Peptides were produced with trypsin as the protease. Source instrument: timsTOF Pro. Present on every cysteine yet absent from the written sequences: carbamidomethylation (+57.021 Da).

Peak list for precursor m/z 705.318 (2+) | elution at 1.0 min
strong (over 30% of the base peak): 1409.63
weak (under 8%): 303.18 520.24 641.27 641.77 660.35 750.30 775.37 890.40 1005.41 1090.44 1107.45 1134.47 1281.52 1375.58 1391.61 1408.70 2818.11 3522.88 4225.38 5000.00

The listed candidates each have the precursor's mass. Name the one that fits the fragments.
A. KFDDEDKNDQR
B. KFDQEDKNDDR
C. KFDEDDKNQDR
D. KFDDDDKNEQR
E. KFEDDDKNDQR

E: KFEDDDKNDQR. The counts of b and y ions that match are 8 for A, 3 for B, 8 for C, 5 for D and 11 for E.

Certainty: 0.99
Fragment ions: 1409.63: p+, 1107.45: b9+, 303.18: y2+, 1134.47: y9+, 641.77: y10++ isotope, 660.35: y5+, 750.30: b6+, 641.27: y10++, 1281.52: y10+, 1090.44: b9-NH3+, 890.40: y7+, 775.37: y6+, 520.24: b4+, 1005.41: y8+